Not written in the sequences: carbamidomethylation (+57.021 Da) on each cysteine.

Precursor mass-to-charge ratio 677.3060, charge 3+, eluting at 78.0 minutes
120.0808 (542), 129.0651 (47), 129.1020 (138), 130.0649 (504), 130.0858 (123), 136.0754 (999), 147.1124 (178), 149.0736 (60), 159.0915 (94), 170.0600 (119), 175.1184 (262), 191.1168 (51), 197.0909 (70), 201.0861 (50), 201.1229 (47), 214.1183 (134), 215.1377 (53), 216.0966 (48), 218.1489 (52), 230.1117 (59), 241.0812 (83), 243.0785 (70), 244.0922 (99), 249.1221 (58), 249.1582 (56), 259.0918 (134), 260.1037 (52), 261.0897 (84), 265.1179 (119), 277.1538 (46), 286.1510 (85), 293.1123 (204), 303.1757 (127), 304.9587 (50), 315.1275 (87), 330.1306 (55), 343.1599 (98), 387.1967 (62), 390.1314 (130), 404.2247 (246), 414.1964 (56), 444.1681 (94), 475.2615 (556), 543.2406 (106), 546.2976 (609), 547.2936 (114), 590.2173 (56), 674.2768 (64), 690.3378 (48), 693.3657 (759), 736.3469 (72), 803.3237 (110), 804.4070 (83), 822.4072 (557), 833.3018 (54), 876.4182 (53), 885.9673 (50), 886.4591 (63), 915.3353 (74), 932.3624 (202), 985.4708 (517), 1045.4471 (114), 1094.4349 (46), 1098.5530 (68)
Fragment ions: 175.1184 [y1], 303.1757 [y2], 404.2247 [y3], 475.2615 [y4], 546.2976 [y5], 693.3657 [y6], 822.4072 [y7], 985.4708 [y8], 1098.5530 [y9], 214.1183 [b2], 343.1599 [b3], 414.1964 [b4], 543.2406 [b5], 674.2768 [b6], 803.3237 [b7], 932.3624 [b8], 1045.4471 [b9], 286.1510 [y2-17], 387.1967 [y3-17], 197.0909 [b2-17], 915.3353 [b8-17], 201.0861 [internal-EA], 216.0966 [internal-NE-28], 230.1117 [internal-TQ], 241.0812 [internal-EE-18], 243.0785 [internal-EM-18], 244.0922 [internal-NE], 249.1582 [internal-IY-28], 259.0918 [internal-EE], 261.0897 [internal-EM], 265.1179 [internal-YE-28], 277.1538 [internal-IY], 293.1123 [internal-YE], 315.1275 [internal-NEA], 330.1306 [internal-EAE], 390.1314 [internal-EME], 444.1681 [internal-NEAE], 120.0808 [imm. F], 136.0754 [imm. Y]
Top hit: VNEAEMEEIYEFAATQR (99%)
PTMs: none; Precursor error: -6.7 ppm; Explained intensity: 78%; Bond coverage: 15 of 16; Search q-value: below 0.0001; Protein match: Structure-specific endonuclease subunit SLX4 (Slx4, Q6P1D7); Organism: Mus musculus; Measured neutral mass: 2028.896 Da; Order not shown by the fragments: V1-N2

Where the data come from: This one is from Mus musculus. Sample conditions: material: male germ cells; time: round spermatids; fraction: fraction 1. The peptides result from digestion with trypsin. Setup: Q Exactive HF, HCD.